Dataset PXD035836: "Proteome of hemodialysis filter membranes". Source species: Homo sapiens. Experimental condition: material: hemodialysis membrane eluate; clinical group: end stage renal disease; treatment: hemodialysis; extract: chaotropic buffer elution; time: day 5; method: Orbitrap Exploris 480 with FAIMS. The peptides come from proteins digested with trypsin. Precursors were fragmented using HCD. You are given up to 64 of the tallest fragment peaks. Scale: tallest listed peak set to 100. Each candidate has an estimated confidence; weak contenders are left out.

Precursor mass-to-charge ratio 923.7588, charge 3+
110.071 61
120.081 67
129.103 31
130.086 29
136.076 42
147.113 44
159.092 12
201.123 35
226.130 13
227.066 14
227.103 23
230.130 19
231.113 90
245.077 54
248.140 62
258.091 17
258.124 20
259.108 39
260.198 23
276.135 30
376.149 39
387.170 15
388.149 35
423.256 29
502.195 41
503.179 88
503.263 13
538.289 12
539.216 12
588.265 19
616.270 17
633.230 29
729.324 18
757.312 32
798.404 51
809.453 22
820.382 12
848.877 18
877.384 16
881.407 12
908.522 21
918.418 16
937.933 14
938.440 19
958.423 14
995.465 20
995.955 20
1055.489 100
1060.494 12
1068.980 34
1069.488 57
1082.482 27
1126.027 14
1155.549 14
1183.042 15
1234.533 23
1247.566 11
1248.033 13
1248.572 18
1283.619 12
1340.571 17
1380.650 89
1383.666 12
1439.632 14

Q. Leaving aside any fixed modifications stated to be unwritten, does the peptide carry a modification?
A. Yes (carbamidomethylation on C16).

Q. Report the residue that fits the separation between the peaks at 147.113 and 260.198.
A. gap=113.085; residue=leucine or isoleucine (L/I); residue mass=113.084

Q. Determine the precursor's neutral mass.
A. That works out to 2768.255 Da: (m/z − 1.00728) × 3.

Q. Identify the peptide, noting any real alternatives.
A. QFEDIFDIEDHPEVPC(+57.02)PYDYIK - 99%

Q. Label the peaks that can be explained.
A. y1+ +K at 147.113, y2+ +I at 260.198, y3+ +Y at 423.256, y4+ +D at 538.289, y6+ +PY at 798.404, y7+ +C(+57.02) at 958.423, y8+ +P at 1055.489, y10+ +EV at 1283.619, y11+ +P at 1380.650, y14++ +EDH at 881.407, y15++ +I at 937.933, y16++ +D at 995.465, y17++ +F at 1068.980, y19++ +DI at 1183.042, y20++ +E at 1247.566, b2+ +QF at 276.135, y1-H2O+ at 129.103, y1-NH3+ at 130.086, b2-H2O+ at 258.124, b2-NH3+ at 259.108, b3-H2O+ at 387.170, b3-NH3+ at 388.149, b4-H2O+ at 502.195, b4-NH3+ at 503.179, b5-NH3+ at 616.270, b7-H2O+ at 877.384, b10-H2O+ at 1234.533, b14-H2O++ at 848.877, a2+ at 248.140, int. ED-H2O at 227.066, int. PE at 227.103, int. ED at 245.077, int. PC(+57.02) at 258.091, int. PYD at 376.149, int. PYDY at 539.216, int. PC(+57.02)PYD at 633.230, imm H at 110.071, imm F at 120.081, imm Y at 136.076, y15++ 13C at 938.440, y17++ 13C at 1069.488

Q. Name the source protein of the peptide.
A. Mannan-binding lectin serine protease 1 (MASP1, P48740), residues 227 to 248.

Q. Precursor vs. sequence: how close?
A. Taking 923.7511 as the calculated m/z, the error equals +8.3 ppm.